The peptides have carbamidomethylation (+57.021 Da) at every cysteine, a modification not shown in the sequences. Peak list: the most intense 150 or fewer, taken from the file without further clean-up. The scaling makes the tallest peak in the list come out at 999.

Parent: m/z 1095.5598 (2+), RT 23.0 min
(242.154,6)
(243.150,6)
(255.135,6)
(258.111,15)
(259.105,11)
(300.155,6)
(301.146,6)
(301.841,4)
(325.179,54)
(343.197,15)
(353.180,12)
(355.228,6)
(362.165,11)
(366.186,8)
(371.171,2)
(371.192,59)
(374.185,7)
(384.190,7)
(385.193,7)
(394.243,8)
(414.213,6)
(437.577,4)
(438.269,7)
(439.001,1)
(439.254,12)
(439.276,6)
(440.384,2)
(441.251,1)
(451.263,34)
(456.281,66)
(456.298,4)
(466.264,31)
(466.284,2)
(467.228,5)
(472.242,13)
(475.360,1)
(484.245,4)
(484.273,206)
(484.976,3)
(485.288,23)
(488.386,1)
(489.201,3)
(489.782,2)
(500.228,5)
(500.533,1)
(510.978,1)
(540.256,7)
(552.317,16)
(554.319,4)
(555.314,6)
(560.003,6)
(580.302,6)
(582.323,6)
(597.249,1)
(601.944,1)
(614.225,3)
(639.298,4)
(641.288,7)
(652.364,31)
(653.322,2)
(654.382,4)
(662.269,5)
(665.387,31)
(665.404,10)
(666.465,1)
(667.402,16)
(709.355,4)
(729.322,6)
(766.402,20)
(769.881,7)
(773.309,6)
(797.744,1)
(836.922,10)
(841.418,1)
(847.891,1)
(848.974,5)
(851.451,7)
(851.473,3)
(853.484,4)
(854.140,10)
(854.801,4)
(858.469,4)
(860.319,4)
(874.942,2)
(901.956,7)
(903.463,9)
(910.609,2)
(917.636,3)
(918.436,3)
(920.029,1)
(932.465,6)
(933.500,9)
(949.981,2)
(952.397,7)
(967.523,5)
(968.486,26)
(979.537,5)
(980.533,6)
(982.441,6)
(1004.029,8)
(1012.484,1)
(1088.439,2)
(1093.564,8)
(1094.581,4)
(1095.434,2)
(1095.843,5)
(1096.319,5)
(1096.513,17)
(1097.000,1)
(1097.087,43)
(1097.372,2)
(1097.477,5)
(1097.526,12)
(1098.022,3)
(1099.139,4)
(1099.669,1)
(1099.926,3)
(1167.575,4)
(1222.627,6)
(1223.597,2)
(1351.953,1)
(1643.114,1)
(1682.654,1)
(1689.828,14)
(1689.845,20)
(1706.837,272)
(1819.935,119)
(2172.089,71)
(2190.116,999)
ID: EGAILPANTTENQWLTYIR
Conf.: 0.99
Formula: C98H152N26O31; Monoisotopic mass: 2189.1117 Da; Error: -3.0 ppm; Share of listed intensity explained: 73%; Cleavages seen: 12 of 18; Source protein: TPR repeat-containing protein (Amuc_1776, B2UMN8); Taxon: Akkermansia muciniphila; Measured neutral mass: 2189.105 Da; Stretches of unproven order: E1-A3, P6-A7, Y17-R19
Labelled peaks: {"258.111": "b3", "343.197": "a4", "353.180": "b4-H2O", "371.192": "b4", "451.263": "y3", "456.281": "a5", "466.264": "b5-H2O", "484.273": "b5", "552.317": "y4", "652.364": "b7", "653.322": "y10-H2O^2", "665.404": "y5", "766.402": "b8", "769.881": "y12^2", "851.473": "y6", "901.956": "y15-NH3^2", "968.486": "b10", "979.537": "y7", "1093.564": "y8", "1222.627": "y9", "1689.828": "y14-NH3", "1706.837": "y14", "1819.935": "y15", "2190.116": "precursor"}

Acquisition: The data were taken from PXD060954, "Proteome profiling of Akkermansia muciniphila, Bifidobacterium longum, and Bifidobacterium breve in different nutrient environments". The analysed material came from Akkermansia muciniphila ATCC BAA-835. Conditions of this sample: strain: ATCC BAA-835; treatment: monoculture; medium: BHI base medium; material: cell pellet; time: 24 h. Protease for the digest: trypsin. Instrument | timsTOF Pro.